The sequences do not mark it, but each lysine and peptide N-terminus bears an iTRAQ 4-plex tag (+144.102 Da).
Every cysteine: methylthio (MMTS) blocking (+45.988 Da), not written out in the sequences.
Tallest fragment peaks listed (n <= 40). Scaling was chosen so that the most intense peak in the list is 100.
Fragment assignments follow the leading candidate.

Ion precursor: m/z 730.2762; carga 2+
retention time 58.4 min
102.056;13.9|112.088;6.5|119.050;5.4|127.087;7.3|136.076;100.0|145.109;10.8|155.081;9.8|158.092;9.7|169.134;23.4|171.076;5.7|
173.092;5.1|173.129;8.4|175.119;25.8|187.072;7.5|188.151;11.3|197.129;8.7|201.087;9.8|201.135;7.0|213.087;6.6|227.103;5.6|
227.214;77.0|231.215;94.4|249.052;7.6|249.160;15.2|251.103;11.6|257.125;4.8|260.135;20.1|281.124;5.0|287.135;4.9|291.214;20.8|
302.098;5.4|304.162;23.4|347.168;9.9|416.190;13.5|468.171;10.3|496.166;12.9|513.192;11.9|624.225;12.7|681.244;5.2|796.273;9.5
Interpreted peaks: 260.14 is b(1); 347.17 is b(2); 496.17 is b(3); 624.23 is b(4); 681.24 is b(5); 796.27 is b(6); 468.17 is a(3); 145.11 is tag ion
Suggested sequence: DSCQGDSGGPVVC
Confidence in the match: 80%
Other possibilities: nothing close
Neutral mass: 1458.538 Da

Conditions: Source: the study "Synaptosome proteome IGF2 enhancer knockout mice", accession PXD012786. Sample from Mus musculus. Experimental condition: strain: 129S1 background; material: striatal synaptosomes; itraq channels: wild type and Igf2 enhancer knockout striatum pools. Digestion enzyme: trypsin. What were the spectra measured on? Q Exactive.